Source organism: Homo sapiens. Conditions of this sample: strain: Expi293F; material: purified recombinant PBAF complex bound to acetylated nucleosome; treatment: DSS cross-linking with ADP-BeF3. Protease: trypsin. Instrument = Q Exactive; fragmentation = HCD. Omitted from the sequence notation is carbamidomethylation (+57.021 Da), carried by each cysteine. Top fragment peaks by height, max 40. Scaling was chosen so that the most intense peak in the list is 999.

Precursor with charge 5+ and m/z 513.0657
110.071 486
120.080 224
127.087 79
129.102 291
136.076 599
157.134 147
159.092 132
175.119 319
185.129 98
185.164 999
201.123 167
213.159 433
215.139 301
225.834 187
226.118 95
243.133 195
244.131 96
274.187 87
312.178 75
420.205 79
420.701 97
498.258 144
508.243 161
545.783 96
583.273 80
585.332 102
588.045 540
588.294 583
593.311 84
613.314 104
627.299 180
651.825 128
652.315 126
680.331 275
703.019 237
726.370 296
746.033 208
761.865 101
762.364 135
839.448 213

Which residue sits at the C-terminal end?
Arginine (R).

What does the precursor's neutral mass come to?
It comes to 2560.292 Da, via (m/z − 1.00728) × 5.

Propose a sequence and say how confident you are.
1. LVIELDKDLYGPDNHLVEWHR, probability 0.99

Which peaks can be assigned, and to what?
175.119 [y(1)]; 312.178 [y(2)]; 498.258 [y(3)]; 627.299 [y(4)]; 726.370 [y(5)]; 839.448 [y(6)]; 545.783 [y(8)++]; 651.825 [y(10)++]; 680.331 [y(11)++]; 761.865 [y(12)++]; 508.243 [y(12)+++]; 703.019 [y(17)+++]; 746.033 [y(18)+++]; 213.159 [b(2)]; 185.164 [a(2)]; 215.139 [internal IE-CO]; 243.133 [internal IE]; 244.131 [internal DK]; 110.071 [Imm-H]; 136.076 [Imm-Y]; 159.092 [Imm-W]; 762.364 [y(12)++ 13C]

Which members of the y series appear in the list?
y1, y2, y3, y4, y5, y6, y8, y10, y11, y12, y17 and y18.

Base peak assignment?
m/z 185.164 is labelled a(2), which refers to the first 2 residues (LV), charge 1+, minus CO.

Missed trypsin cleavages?
Number missed: 1, directly after K7.